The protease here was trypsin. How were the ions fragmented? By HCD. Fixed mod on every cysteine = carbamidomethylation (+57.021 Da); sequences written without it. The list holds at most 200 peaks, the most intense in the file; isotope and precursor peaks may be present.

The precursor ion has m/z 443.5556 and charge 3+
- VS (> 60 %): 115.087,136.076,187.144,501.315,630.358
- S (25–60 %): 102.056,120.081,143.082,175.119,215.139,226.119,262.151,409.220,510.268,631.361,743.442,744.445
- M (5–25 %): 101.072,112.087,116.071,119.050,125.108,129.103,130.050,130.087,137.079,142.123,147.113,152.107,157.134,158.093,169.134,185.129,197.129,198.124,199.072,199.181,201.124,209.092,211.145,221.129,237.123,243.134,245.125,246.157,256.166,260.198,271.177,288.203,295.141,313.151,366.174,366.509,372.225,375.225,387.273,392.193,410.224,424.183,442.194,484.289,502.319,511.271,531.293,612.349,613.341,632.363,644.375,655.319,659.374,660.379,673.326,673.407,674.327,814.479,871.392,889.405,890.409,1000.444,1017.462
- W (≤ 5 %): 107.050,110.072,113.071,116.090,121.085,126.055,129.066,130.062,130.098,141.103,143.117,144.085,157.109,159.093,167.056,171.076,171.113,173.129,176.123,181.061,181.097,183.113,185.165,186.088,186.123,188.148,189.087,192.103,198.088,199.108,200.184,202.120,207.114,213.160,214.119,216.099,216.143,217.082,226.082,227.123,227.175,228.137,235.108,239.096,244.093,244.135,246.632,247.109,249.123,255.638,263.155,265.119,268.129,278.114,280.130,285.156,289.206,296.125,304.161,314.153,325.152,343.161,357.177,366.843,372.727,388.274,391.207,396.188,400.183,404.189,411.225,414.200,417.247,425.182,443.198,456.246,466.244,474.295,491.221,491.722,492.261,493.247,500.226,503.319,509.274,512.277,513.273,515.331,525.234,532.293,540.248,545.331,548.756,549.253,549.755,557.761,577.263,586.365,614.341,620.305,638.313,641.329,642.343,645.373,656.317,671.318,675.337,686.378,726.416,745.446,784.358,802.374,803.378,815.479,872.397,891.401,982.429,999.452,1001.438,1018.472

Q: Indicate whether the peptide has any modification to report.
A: No modification to report.

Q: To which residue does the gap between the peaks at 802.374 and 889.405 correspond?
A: The peaks are 87.031 apart, matching serine (S) with residue mass 87.032.

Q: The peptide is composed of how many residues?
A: Residue count: 11.

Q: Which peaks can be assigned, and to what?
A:
* 101.072 = immonium Q
* 102.056 = immonium E
* 112.087 = immonium R-NH3
* 120.081 = immonium F
* 121.085 = immonium F M+1
* 136.076 = immonium Y
* 137.079 = immonium Y M+1
* 157.109 = y1-H2O
* 158.093 = y1-NH3
* 175.119 = y1
* 176.123 = y1 M+1
* 187.144 = a2
* 188.148 = a2 M+1
* 197.129 = b2-H2O
* 215.139 = b2
* 216.143 = b2 M+1
* 245.125 = y2-NH3
* 246.632 = y4-H2O^2+
* 255.638 = y4^2+
* 262.151 = y2
* 263.155 = y2 M+1
* 295.141 = internal PQS-H2O
* 313.151 = internal PQS
* 314.153 = internal PQS M+1
* 391.207 = y3-H2O
* 392.193 = y3-NH3
* 409.220 = y3
* 410.224 = y3 M+1
* 411.225 = y3 M+2
* 414.200 = internal TPQS
* 442.194 = internal PQSE
* 443.198 = internal PQSE M+1
* 492.261 = y4-H2O
* 500.226 = y8-H2O^2+
* 509.274 = b5-H2O
* 510.268 = y4
* 511.271 = y4 M+1
* 512.277 = y4 M+2
* 548.756 = y9-H2O^2+
* 549.253 = y9-H2O^2+ M+1
* 549.755 = y9-H2O^2+ M+2
* 557.761 = y9^2+
* 638.313 = b6-H2O
* 655.319 = y5-H2O
* 656.317 = y5-H2O M+1
* 673.326 = y5
* 674.327 = y5 M+1
* 784.358 = y6-H2O
* 802.374 = y6
* 803.378 = y6 M+1
* 871.392 = y7-H2O
* 872.397 = y7-H2O M+1
* 889.405 = y7
* 890.409 = y7 M+1
* 999.452 = y8-H2O
* 1000.444 = y8-NH3
* 1017.462 = y8
* 1018.472 = y8 M+1

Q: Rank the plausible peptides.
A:
1. LTPQSEYTFSR, 99%

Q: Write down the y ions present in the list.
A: y1, y2, y3, y4, y5, y6, y7, y8 and y9.

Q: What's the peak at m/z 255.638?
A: For m/z 255.638, the assignment is y4^2+: the last 4 residues (TFSR), charge 2+.

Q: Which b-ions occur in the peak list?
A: b2.